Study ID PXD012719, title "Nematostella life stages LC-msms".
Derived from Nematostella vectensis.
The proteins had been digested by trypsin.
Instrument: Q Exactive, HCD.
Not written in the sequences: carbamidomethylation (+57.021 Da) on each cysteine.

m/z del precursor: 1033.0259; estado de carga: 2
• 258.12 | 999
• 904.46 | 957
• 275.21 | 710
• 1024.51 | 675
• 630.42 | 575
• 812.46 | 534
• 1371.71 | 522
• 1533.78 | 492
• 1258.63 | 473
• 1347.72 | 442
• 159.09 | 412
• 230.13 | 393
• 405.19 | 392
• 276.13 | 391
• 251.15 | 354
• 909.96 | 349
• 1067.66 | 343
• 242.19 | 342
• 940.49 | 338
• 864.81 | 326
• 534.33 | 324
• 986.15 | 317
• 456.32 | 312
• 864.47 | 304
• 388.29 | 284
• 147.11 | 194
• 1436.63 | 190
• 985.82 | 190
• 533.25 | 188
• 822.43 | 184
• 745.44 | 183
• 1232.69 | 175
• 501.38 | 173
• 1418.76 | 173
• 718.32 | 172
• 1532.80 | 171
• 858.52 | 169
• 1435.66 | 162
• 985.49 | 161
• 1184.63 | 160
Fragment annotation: 147.11 y1 +K, 275.21 y2 +K, 388.29 y3 +L, 501.38 y4 +L, 630.42 y5 +E, 745.44 y6 +D, 858.52 y7 +I, 1232.69 y10 +MDK, 1347.72 y11 +D, 1418.76 y12 +A, 1532.80 y13 +N, 904.46 y15^2 +FQ, 258.12 b2 +WA, 405.19 b3 +F, 533.25 b4 +Q, 230.13 a2, 1024.51 precursor-NH3^2, 242.19 int(KI), 276.13 int(FQ), 159.09 Imm-W
Putative IDs:
1. WAFQNADMDKIDELLKK (prob. 99%)
Elemental formula: C93H145N23O28S
Error: +1.1 ppm
Backbone bonds with an ion: 13 of 16
Source protein: Myotrophin (NEMVEDRAFT_v1g241764, A7RZH7)
Position in protein: 7-23
Taxon: Nematostella vectensis